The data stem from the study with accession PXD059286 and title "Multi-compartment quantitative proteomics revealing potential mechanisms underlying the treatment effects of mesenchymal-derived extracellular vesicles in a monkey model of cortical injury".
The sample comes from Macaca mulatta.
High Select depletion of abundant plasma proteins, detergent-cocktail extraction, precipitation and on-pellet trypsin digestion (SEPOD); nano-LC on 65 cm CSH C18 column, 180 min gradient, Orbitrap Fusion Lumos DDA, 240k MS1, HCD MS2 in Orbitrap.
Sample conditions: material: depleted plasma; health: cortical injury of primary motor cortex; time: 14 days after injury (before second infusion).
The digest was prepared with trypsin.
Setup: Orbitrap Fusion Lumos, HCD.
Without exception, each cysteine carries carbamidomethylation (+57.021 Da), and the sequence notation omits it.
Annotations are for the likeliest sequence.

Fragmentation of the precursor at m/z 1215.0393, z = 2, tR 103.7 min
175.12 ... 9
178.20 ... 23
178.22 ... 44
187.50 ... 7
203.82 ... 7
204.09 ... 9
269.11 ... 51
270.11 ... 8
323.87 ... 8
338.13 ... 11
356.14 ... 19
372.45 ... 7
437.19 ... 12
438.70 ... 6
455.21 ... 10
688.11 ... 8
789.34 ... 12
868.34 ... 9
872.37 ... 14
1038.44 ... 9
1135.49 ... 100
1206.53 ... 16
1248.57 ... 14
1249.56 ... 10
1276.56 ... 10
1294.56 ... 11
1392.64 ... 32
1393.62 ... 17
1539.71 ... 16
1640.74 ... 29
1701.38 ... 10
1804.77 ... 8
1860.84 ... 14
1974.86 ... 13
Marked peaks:
- y1+ +R, 175.12
- y7+, 868.34
- y9+ +GL, 1038.44
- y10+ +P, 1135.49
- y11+ +L, 1248.57
- y13+ +GS, 1392.64
- y14+ +F, 1539.71
- y15+ +T, 1640.74
- y17+ +GY, 1860.84
- y18+ +N, 1974.86
- b2+ +MH, 269.11
- b3+ +S, 356.14
- b4+ +V, 455.21
- b7+ +NGY, 789.34
- b3-H2O+, 338.13
- b4-H2O+, 437.19
- b8-H2O+, 872.37
- b12-H2O+, 1276.56
- p-NH3++, 1206.53
Best hit: MHSVNGYTFGSLPGLSMCAEDR
Chance of being right: 99%
Mods: only the fixed ones | Chemical formula: C102H157N29O34S3 | Mass error: +1.3 ppm | Bonds covered: 12 of 21 | Order not shown by the fragments: M1-H2, G6-Y7, G10-S11, G14-L15, S16-D21